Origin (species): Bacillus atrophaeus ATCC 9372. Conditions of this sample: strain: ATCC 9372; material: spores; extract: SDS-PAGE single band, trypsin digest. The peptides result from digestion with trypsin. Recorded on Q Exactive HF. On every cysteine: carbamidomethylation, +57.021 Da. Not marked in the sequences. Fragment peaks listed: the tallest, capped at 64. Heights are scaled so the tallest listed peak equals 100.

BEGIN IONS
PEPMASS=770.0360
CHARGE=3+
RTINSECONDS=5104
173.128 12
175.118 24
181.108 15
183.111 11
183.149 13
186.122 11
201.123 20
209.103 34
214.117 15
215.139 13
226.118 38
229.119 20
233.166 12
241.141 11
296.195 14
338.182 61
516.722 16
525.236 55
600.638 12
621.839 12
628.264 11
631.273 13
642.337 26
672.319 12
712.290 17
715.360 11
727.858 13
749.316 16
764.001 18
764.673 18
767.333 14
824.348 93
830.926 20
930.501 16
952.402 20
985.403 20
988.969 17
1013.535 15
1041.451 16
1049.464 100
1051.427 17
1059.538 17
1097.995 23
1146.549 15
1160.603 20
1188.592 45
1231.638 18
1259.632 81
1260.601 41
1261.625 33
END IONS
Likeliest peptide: ISLSMRELEEAPQGGQEDYR
Posterior probability: 99%
Mods: none
Precursor error: +2.6 ppm
Explained intensity: 59%
Backbone bonds with an ion: 11 of 19
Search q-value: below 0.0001
Protein match: 30S ribosomal protein S1 (rpsA, A0ABN3ZBF6)
Residues whose order the peaks leave open: L3-L8, G15-D18
Fragment ions: 173.128 is a2; 175.118 is y1; 183.111 is b2-H2O; 201.123 is b2; 226.118 is internal-PQ; 296.195 is b3-H2O; 338.182 is y2; 516.722 is y9-NH3^2+; 525.236 is y9^2+; 749.316 is y6-H2O; 767.333 is y6; 824.348 is y7; 930.501 is b8; 952.402 is y8; 1049.464 is y9; 1059.538 is b9; 1097.995 is y19^2+; 1160.603 is a10; 1188.592 is b10; 1231.638 is a11; 1259.632 is b11